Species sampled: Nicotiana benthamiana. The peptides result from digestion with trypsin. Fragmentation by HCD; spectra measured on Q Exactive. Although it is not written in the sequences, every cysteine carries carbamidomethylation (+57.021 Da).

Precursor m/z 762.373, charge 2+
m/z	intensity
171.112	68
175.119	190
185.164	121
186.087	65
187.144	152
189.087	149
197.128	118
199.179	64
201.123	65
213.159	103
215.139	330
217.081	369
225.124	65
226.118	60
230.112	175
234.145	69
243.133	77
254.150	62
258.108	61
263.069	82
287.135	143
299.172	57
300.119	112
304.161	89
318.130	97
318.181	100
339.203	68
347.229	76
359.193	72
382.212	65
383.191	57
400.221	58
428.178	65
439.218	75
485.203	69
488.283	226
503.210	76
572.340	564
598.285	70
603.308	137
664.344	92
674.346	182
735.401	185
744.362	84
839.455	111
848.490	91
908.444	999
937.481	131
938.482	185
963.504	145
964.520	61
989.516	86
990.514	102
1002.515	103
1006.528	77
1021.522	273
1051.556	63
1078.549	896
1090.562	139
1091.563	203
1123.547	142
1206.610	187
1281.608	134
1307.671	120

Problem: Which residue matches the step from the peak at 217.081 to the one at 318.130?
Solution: The gap equals 101.049 and corresponds to threonine (T), which has a residue mass of 101.048.

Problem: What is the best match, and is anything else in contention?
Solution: SETQGLFSADAIER
How sure: almost certain, 99%

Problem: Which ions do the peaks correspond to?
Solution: y1 at 175.12, y2 at 304.16, y4 at 488.28, y5 at 603.31, y6 at 674.35, y8 at 908.44, y9 at 1021.52, y10 at 1078.55, y11 at 1206.61, y12 at 1307.67, b2 at 217.08, b3 at 318.13, b5 at 503.21, y2-NH3 at 287.14, y3-NH3 at 400.22, b3-H2O at 300.12, b4-H2O at 428.18, b5-H2O at 485.20, b6-H2O at 598.29, a2 at 189.09, internal-GL at 171.11, internal-QG at 186.09, internal-IE-CO at 215.14, internal-IE-H2O at 225.12, internal-TQ at 230.11, internal-IE at 243.13, internal-ADA at 258.11, internal-QGL at 299.17, internal-GLF at 318.18

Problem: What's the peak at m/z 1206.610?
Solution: What appears at m/z 1206.610 is y11, namely the last 11 residues (QGLFSADAIER), charge 1+.

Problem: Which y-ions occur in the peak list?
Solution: y1, y2, y4, y5, y6, y8, y9, y10, y11 and y12.

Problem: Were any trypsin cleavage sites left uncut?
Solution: No site was missed.

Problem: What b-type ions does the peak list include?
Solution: b2, b3 and b5.